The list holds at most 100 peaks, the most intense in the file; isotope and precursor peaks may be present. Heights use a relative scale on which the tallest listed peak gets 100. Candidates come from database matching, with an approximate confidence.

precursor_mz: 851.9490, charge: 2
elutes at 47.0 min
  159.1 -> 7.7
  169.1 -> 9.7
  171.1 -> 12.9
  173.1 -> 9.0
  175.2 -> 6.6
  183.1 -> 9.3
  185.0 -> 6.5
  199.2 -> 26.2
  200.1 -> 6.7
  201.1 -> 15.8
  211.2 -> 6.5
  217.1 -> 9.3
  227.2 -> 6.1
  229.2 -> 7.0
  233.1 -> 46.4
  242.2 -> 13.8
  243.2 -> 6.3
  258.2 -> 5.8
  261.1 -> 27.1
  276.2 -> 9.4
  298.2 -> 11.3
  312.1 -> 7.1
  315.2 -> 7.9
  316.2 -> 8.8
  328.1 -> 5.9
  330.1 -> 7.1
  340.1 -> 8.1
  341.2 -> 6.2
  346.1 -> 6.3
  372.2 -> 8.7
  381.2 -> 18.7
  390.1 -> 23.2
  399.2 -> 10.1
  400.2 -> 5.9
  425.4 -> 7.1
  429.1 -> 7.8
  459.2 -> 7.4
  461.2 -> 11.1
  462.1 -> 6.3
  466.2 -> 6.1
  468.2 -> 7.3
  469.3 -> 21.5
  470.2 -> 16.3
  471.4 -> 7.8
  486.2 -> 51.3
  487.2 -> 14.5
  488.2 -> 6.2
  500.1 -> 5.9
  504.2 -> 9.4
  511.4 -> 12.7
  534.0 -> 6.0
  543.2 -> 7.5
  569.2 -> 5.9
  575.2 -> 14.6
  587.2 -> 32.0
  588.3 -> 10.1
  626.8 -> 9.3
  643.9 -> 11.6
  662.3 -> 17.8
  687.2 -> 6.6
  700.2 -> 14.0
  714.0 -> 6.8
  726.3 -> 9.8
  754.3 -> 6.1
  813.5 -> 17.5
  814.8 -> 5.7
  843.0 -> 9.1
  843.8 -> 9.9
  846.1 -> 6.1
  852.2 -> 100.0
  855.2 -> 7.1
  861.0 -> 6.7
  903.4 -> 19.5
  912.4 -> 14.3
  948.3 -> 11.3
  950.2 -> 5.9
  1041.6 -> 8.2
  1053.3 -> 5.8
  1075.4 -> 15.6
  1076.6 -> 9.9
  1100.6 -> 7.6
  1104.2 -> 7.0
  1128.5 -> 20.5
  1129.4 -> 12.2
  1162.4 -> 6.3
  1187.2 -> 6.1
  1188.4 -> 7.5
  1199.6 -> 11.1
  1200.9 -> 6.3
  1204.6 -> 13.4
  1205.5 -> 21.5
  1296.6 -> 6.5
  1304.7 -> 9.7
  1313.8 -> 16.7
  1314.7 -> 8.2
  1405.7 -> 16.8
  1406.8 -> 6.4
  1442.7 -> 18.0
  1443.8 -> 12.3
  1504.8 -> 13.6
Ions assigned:
233.1	a2+
258.2	y2-H2O+
261.1	b2+
276.2	y2+
372.2	b3-H2O+ or y3-NH3+
390.1	b3+
468.2	y4-H2O+
486.2	y4+
504.2	b4+
575.2	b5+
587.2	y5+
588.3	y5+ iso1
662.3	b6+
700.2	y6+
813.5	y7+
843.0	p-H2O++
912.4	y8+
1041.6	y9+
1128.5	y10+
1129.4	y10+ iso1
1199.6	y11+
1313.8	y12+
1442.7	y13+
1443.8	y13+ iso1
Best hit: M(ox)IENASEVLITPLEK
How sure: secure, 99%
Formula: C74H127N17O26S
Explained intensity: 34%
Backbone bonds with an ion: 11 of 14
Protein match: Rho GTPase-activating protein 26 (ARHGAP26, Q9UNA1)
Organism: Homo sapiens
Observed mass: 1701.883 Da

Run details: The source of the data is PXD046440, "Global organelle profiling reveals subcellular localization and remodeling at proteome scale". Species listed for the study: Homo sapiens and Human coronavirus OC43. The sample: strain: HEK293; material: cells. Peptides were generated by digestion with trypsin. Acquisition details: instrument Orbitrap Fusion Lumos, fragmentation HCD. Expect fragment mass errors of up to 0.5 m/z.